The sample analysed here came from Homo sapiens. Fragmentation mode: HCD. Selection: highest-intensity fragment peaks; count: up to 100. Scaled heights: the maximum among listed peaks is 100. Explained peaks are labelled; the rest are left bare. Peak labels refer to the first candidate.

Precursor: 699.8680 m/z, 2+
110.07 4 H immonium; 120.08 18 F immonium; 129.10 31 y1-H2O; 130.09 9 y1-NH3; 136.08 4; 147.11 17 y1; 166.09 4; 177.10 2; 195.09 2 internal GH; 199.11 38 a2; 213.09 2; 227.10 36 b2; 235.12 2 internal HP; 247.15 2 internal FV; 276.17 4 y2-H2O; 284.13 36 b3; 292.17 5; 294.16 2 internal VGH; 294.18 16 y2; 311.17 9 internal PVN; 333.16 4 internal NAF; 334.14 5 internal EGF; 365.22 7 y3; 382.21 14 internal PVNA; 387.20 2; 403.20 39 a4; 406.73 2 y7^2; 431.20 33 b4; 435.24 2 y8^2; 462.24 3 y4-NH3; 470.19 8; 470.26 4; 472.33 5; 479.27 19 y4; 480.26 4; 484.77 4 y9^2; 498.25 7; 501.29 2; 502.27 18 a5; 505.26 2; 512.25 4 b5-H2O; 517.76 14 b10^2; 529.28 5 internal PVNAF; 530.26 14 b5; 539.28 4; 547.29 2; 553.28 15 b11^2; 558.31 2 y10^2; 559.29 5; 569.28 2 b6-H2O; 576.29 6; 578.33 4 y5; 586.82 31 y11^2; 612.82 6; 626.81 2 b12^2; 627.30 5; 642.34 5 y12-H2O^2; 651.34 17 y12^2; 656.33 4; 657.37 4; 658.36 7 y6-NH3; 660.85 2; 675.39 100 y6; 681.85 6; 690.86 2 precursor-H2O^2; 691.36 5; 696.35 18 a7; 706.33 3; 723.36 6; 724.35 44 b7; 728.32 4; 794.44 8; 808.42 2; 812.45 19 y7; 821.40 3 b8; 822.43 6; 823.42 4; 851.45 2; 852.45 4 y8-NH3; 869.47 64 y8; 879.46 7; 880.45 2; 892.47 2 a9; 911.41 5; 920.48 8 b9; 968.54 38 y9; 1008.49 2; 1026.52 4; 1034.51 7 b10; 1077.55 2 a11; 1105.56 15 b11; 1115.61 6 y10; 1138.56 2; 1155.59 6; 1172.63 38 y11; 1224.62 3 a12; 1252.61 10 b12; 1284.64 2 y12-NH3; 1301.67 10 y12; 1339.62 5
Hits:
1) PEGFVGHPVNAFK (confident, 99%)
Error: +8.8 ppm | Intensity explained: 84% | Taxon: Homo sapiens